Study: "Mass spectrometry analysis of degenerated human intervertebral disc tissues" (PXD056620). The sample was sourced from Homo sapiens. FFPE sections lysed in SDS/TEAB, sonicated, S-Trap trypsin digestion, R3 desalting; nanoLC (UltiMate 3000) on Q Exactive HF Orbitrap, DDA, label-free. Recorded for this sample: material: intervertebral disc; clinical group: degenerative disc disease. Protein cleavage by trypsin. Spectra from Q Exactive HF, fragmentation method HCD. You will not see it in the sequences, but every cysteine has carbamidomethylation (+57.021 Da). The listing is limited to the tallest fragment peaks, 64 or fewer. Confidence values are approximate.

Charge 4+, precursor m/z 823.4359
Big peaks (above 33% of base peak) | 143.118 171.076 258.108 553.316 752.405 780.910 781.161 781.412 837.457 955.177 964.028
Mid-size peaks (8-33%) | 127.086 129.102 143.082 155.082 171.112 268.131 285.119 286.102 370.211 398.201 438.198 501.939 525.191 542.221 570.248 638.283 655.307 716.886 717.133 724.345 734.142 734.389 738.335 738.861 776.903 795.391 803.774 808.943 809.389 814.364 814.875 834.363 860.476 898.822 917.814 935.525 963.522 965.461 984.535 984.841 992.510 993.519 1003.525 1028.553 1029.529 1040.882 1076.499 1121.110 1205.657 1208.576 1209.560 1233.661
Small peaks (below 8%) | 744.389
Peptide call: GLP[Oxidation]GSP[Oxidation]GNIGPAGKEGPVGLP[Oxidation]GIDGRPGPIGPAGAR
ID confidence: 0.35
Other possibilities: -
Marked peaks: 553.32 (y12^2), 752.41 (y16^2), 501.94 (y16^3), 808.94 (y17^2), 837.46 (y18^2), 935.53 (y20^2), 964.03 (y21^2), 1028.55 (y22^2), 1121.11 (y24^2), 803.77 (y26^3), 1233.66 (y27^2), 860.48 (y28^3), 955.18 (y31^3), 1040.88 (y34^3), 780.91 (y34^4), 171.11 (b2), 143.12 (a2), 258.11 (internal-P[Oxidation]GS), 285.12 (internal-P[Oxidation]GN), 398.20 (internal-P[Oxidation]GNI), 542.22 (internal-P[Oxidation]GSP[Oxidation]GN), 781.16 (y34^4 iso1), 781.41 (y34^4 iso2)